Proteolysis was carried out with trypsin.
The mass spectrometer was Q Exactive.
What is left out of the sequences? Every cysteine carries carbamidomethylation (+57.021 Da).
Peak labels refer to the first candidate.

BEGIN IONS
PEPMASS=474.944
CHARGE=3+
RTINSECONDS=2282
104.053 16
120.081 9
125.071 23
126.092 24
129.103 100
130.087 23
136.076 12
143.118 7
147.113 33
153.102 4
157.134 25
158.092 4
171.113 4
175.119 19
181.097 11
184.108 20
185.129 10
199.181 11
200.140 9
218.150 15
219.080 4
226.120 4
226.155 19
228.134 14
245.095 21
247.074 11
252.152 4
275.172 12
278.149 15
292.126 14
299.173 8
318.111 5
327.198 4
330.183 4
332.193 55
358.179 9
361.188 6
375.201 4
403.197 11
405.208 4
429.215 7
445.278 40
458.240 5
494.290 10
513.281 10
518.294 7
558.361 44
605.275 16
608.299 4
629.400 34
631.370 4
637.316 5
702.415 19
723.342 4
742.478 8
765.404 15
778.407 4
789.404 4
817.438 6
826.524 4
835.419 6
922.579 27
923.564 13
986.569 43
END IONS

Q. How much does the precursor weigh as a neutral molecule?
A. First m/z − 1.00728, then × 3: 1421.810 Da.

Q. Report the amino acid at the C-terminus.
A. K = lysine.

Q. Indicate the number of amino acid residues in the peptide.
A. It has 14 residues.

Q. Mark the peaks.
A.
147.113  y1
218.150  y2
275.172  y3
332.193  y4
445.278  y5
558.361  y6
629.400  y7
742.478  y8
986.569  y10
129.103  y1-H2O
130.087  y1-NH3
200.140  y2-H2O
922.579  y10-CH4SO
292.126  b3-NH3
184.108  a2
228.134  internal IGG
299.173  internal IGGA
358.179  internal PM[Oxidation]I
429.215  internal PM[Oxidation]IA
104.053  M immonium

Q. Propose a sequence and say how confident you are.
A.
* NPPKPM[Oxidation]IAIIGGAK 99%